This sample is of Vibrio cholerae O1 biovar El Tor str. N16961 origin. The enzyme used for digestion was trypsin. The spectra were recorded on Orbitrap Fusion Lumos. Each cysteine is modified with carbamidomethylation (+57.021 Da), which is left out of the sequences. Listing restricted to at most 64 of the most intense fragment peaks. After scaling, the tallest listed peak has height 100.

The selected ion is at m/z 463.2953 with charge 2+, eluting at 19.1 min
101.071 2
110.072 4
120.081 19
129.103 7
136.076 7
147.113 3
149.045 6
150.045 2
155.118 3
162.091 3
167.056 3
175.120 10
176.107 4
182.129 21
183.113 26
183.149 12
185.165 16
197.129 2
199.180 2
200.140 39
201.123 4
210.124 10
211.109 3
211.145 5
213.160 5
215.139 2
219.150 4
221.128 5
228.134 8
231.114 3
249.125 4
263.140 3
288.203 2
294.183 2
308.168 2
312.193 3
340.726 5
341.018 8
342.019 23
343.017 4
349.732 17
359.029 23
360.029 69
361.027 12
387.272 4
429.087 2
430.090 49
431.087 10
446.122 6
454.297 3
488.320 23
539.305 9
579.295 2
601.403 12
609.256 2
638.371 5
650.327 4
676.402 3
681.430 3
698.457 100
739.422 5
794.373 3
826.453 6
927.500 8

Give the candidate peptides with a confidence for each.
QVPLTVLR, 0.99

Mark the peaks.
y6 at 698.457 | a2 at 200.140 | y4 at 488.320 | y6^2+ at 349.732 | y5 at 601.403 | b2-H2O at 210.124 | y1 at 175.120 | b2 at 228.134 | y6-H2O^2+ at 340.726 | y3 at 387.272 | y6-NH3 at 681.430 | int PLT at 312.193 | b2-NH3 at 211.109 | a1 at 101.071 | int PLT-H2O at 294.183 | y2 at 288.203
Probable co-eluting peptide: IVFTTSTVGHIGR (3+, m/z 463.26): b2 at 213.160 | y5 at 539.305 | y6 at 638.371 | y7 at 739.422 | y8 at 826.453 | y9 at 927.500